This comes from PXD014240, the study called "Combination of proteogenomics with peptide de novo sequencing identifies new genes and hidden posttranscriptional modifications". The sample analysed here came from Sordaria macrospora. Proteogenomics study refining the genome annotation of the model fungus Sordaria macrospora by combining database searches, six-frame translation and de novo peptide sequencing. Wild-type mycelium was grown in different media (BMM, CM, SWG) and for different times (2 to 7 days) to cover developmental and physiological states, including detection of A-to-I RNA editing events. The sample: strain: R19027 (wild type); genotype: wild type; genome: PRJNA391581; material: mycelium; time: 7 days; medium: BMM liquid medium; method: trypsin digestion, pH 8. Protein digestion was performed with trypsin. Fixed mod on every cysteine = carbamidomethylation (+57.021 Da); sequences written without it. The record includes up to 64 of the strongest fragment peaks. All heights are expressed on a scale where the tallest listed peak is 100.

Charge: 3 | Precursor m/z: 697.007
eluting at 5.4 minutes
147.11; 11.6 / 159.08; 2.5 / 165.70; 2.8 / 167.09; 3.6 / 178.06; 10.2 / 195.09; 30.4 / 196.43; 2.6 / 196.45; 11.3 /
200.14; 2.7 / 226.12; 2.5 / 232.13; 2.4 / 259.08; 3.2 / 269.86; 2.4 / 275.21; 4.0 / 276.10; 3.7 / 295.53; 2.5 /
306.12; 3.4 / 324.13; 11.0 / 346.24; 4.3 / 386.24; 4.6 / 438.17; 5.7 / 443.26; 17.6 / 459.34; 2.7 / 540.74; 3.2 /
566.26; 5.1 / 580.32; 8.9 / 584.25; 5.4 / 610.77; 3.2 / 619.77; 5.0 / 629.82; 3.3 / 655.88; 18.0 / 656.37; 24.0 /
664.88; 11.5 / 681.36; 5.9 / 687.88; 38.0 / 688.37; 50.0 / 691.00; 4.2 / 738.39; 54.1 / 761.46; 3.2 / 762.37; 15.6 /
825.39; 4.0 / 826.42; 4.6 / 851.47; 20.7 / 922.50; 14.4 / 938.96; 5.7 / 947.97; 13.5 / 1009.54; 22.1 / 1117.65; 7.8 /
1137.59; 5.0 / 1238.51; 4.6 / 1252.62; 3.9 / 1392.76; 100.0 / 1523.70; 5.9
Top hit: GHENKPSSDGASALGTHGPAAK
Conf.: 99%
Modified residues: none; Formula: C86H137N29O32; Monoisotopic mass: 2087.9984 Da; Bonds covered: 15 of 21; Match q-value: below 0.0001; Protein: aromatic-amino-acid transaminase (SMACR_04612, A0A8S9A1H6); Position in protein: 11-32; Neutral mass: 2087.999 Da; Order taken from the database: G1-H2, P6-S8, G10-A11, P19-A21
Explained peaks: 147.11 y1; 167.09 a2; 195.09 b2; 306.12 b3-H2O; 324.13 b3; 386.24 y4; 438.17 b4; 443.26 y5; 540.74 b11^2; 566.26 b5; 580.32 y6; 584.25 b12^2; 610.77 b13-H2O^2; 619.77 b13^2; 681.36 y7; 691.00 precursor-H2O^3; 738.39 y8; 762.37 y17^2; 826.42 y18^2; 851.47 y9; 922.50 y10; 938.96 y20-H2O^2; 947.97 y20^2; 1009.54 y11; 1137.59 y13; 1252.62 y14